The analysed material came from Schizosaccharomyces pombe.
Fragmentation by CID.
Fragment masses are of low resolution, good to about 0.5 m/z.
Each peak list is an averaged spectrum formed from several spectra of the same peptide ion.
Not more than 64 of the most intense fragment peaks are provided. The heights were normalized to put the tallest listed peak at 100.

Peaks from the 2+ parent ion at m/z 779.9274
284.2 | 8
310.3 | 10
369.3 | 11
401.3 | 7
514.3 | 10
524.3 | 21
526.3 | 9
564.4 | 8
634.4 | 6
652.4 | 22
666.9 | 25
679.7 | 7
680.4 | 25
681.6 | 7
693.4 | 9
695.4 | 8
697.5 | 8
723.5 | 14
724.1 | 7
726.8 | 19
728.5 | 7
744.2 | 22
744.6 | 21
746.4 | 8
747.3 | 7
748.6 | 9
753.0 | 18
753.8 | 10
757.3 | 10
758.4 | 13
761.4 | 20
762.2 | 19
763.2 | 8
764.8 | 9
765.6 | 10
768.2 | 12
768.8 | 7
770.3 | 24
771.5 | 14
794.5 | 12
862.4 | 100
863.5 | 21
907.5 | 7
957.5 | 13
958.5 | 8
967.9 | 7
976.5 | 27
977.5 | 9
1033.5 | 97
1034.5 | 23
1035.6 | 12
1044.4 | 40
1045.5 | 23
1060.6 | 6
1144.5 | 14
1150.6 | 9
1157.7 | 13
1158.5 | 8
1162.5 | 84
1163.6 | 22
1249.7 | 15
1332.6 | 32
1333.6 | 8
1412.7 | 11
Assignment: ILGIEGNPLQDVYK
Assignment confidence: very high
Mods: none | Chemical formula: C71H115N17O22 | Calculated monoisotopic mass: 1557.8403 Da | Matched intensity: 60% | Taxon: Schizosaccharomyces pombe
Peak annotations: 284.2 b3 | 310.3 y2 | 369.3 a4 | 524.3 y4 | 526.3 b5 | 634.4 y5-H2O | 652.4 y5 | 666.9 y12++ | 680.4 b7-NH3 | 681.6 b7-NH3 13C | 697.5 b7 | 723.5 y13++ | 794.5 b8 | 862.4 y7 | 863.5 y7 13C | 907.5 b9 | 976.5 y8 | 977.5 y8 13C | 1033.5 y9 | 1034.5 y9 13C | 1035.6 b10 | 1144.5 y10-H2O | 1150.6 b11 | 1162.5 y10 | 1163.6 y10 13C | 1249.7 b12 | 1332.6 y12 | 1333.6 y12 13C | 1412.7 b13